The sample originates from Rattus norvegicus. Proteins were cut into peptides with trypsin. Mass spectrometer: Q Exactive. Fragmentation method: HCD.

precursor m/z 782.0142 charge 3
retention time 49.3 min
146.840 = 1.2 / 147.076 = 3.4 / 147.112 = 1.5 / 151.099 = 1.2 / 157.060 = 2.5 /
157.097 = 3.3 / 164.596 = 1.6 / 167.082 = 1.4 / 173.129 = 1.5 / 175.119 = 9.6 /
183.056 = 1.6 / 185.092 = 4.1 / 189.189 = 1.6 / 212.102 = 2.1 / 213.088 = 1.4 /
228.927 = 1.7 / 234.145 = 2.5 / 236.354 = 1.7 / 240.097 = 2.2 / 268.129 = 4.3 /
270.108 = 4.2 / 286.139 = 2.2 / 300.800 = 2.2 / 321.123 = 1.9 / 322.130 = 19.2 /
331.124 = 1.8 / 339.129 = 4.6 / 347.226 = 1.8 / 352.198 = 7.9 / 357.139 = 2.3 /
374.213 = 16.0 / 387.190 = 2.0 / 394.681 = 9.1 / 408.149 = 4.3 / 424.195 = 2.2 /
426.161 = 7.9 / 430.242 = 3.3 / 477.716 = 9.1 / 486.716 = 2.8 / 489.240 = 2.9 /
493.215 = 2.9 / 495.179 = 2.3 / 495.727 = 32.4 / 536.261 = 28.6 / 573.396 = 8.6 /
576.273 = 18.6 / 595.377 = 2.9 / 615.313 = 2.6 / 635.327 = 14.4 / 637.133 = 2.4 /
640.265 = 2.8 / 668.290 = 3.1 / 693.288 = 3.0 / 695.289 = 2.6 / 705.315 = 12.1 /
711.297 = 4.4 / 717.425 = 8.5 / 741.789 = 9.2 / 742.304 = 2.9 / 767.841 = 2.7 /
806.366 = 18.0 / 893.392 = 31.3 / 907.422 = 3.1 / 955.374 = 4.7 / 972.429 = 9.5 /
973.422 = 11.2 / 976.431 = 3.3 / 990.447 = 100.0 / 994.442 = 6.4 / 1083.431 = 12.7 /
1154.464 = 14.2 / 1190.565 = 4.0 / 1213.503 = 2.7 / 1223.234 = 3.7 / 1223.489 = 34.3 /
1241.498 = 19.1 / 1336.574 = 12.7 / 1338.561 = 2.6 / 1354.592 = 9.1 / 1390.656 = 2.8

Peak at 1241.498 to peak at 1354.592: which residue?
For a gap of 113.094, the match is leucine or isoleucine (L/I), with residue mass 113.084.

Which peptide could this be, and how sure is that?
(-17.03)-QASSSSAESHQASLPSTESDQAR
Conf.: very high

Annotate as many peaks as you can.
ion	m/z
int. PS-28	157.097
int. PS-18	167.082
y1	175.119
int. PS	185.092
int. PST-18	268.129
b3	270.108
int. PST	286.139
int. SDQ	331.124
b4-18	339.129
b4	357.139
y3	374.213
y7-18^2+	394.681
int. SHQA	424.195
b5-18	426.161
y9-18^2+	486.716
y4	489.240
y9^2+	495.727
y5	576.273
y6	705.315
y7	806.366
y8	893.392
y17^2+	907.422
b10	955.374
y9-18	972.429
y9-17	973.422
y9	990.447
y19^2+	994.442
b11	1083.431
b12	1154.464
y11	1190.565
a13	1213.503
b13-18	1223.489
b13	1241.498
b14-18	1336.574
b14	1354.592

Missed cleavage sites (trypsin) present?
Missed sites: 0.

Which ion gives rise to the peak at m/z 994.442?
Ion: y19^2+. m/z: 994.442. Corresponds to the last 19 residues (SSAESHQASLPSTESDQAR), charge 2+.